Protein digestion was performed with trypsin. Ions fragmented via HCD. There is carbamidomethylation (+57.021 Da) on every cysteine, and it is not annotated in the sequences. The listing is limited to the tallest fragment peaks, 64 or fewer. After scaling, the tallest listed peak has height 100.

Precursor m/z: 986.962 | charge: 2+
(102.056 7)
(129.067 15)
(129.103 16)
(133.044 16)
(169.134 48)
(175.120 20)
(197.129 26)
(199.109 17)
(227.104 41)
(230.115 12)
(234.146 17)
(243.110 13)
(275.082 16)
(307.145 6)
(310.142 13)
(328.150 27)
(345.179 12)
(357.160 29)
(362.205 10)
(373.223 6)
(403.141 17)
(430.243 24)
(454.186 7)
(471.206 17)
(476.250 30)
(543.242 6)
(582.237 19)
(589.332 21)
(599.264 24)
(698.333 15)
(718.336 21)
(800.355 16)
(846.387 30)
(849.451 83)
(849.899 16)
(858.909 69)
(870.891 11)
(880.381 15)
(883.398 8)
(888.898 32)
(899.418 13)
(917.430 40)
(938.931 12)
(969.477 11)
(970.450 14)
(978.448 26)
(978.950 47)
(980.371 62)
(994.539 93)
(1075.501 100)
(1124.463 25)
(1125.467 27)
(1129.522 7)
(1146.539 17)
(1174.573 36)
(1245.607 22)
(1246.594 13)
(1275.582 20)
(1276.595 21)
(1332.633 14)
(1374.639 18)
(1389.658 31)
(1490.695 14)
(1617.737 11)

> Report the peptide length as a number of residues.
Residues: 16.

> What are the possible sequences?
PVCNQVECHPYLNQSK (prob. 0.99)

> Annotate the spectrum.
102.056 -> E immonium, 129.103 -> y1-H2O, 133.044 -> C(cam) immonium, 169.134 -> a2, 197.129 -> b2, 234.146 -> y2, 345.179 -> y3-NH3, 357.160 -> b3, 362.205 -> y3, 403.141 -> int CNQ, 471.206 -> b4, 476.250 -> y4, 582.237 -> b5-NH3, 589.332 -> y5, 599.264 -> b5, 698.333 -> b6, 849.451 -> y7, 880.381 -> y14-NH3++, 888.898 -> y14++, 969.477 -> y8-NH3, 978.448 -> parent-NH3++, 978.950 -> parent-NH3++ M+1, 1124.463 -> b9, 1125.467 -> b9 M+1, 1129.522 -> y9-NH3, 1146.539 -> y9, 1275.582 -> y10, 1276.595 -> y10 M+1

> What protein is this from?
Aldo-keto reductase family 1 member C4 (AKR1C4, P17516), residues 186 to 201.

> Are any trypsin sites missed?
Missed sites: 0.